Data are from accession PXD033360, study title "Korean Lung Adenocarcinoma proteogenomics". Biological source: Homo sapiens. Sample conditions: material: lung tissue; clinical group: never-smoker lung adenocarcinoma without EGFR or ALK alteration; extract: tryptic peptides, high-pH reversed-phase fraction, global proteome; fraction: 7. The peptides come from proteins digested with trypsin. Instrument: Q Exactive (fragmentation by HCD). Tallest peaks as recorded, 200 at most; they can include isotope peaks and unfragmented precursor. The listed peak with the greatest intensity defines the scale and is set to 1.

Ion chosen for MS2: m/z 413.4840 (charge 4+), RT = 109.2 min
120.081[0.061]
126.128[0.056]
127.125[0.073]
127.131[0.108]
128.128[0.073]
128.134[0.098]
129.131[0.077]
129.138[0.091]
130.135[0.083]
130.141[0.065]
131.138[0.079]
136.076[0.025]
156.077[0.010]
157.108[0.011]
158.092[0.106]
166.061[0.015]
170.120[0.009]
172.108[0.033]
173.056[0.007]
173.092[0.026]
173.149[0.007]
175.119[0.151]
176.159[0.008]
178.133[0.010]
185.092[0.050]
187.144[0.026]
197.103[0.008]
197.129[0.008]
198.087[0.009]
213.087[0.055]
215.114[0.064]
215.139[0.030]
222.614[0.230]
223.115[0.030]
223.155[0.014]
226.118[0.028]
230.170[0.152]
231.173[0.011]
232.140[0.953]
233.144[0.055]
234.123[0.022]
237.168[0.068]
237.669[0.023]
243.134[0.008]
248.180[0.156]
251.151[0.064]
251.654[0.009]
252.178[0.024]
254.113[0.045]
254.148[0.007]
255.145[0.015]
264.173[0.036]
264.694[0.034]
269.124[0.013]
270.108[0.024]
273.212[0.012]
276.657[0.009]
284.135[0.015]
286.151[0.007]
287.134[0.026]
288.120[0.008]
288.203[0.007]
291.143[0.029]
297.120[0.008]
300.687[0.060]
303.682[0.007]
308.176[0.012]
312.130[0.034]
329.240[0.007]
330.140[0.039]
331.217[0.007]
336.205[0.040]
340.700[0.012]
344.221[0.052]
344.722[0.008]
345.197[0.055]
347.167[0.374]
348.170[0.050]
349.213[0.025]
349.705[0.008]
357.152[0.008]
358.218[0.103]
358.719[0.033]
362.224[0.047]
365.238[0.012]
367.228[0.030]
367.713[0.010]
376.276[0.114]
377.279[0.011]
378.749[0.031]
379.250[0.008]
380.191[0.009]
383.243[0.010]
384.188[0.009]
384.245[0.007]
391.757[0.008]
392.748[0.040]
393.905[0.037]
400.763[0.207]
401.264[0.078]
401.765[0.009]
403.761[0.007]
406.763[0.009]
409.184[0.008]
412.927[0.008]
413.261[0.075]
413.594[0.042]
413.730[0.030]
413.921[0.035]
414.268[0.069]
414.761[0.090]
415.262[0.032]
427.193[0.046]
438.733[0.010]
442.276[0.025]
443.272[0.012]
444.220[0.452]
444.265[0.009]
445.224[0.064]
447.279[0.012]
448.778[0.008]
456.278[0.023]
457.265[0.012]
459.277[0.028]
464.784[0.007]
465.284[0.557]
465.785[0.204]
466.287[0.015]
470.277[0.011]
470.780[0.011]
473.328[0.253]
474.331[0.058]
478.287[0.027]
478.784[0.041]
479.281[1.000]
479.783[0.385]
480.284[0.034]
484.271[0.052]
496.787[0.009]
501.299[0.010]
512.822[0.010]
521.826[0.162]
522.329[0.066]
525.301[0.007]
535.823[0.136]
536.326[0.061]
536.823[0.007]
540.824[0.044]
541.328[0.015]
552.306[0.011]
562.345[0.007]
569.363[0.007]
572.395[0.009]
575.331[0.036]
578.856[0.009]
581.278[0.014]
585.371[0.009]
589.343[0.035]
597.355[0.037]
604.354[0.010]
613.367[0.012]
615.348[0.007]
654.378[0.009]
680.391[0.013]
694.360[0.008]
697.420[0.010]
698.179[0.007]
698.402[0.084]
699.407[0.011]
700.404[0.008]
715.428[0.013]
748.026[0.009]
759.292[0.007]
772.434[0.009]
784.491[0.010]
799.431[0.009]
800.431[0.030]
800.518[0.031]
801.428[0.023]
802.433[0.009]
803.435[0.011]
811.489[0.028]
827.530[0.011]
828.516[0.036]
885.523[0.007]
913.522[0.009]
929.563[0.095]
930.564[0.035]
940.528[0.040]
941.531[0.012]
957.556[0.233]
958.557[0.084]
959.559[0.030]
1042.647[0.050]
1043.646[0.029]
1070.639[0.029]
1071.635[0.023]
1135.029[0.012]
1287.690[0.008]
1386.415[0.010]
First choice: [TMT6plex]-DRLTIELHPDGR
Estimated probability: 99%
Intensity explained: 63%; Backbone bonds with an ion: 10 of 11; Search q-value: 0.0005; From protein: Transcription initiation factor TFIID subunit 7 (TAF7, Q15545); Order not fixed by the main ion series: L3-T4
Assignments: reporter (126.13) | reporter (127.13) | reporter (127.13) | reporter (128.13) | reporter (128.13) | reporter (129.13) | reporter (129.14) | reporter (130.14) | reporter (130.14) | reporter (131.14) | y1-H2O (157.11) | y1-NH3 (158.09) | internal DG (173.06) | y1 (175.12) | internal PD-CO (185.09) | internal LT-CO (187.14) | internal LT-H2O (197.13) | internal PD (213.09) | y2-NH3 (215.11) | internal LT (215.14) | y4 2+ (222.61) | y4 2+ iso1 (223.12) | tag ion (230.17) | tag ion iso1 (231.17) | y2 (232.14) | y2 iso1 (233.14) | internal IE (243.13) | b2 2+ (251.15) | b2 2+ iso1 (251.65) | internal PDG (270.11) | y5 2+ (291.14) | y3-NH3 (330.14) | b1 (345.20) | y3 (347.17) | y3 iso1 (348.17) | b4-H2O 2+ (349.21) | b4-NH3 2+ (349.71) | b4 2+ (358.22) | b4 2+ iso1 (358.72) | internal ELH (380.19) | y4-NH3 (427.19) | y4 (444.22) | y4 iso1 (445.22) | internal LTIE (457.27) | b6-H2O 2+ (470.28) | b6-H2O 2+ iso1 (470.78) | b6 2+ (479.28) | b6 2+ iso1 (479.78) | b6 2+ iso2 (480.28) | b2-NH3 (484.27) | b2 (501.30) | b7 2+ (535.82) | b7 2+ iso1 (536.33) | b7 2+ iso2 (536.82) | y5 (581.28) | b3-NH3 (597.36) | b8 2+ (604.35) | y6 (694.36) | b4-H2O (697.42) | b4-NH3 (698.40) | b4-NH3 iso1 (699.41) | b4-NH3 iso2 (700.40) | b4 (715.43) | a5 (800.52) | b5-NH3 (811.49) | b5 (828.52) | a6 (929.56) | a6 iso1 (930.56) | b6-NH3 (940.53) | b6-NH3 iso1 (941.53) | b6 (957.56) | b6 iso1 (958.56) | b6 iso2 (959.56) | a7 (1042.65) | a7 iso1 (1043.65) | b7 (1070.64) | b7 iso1 (1071.64)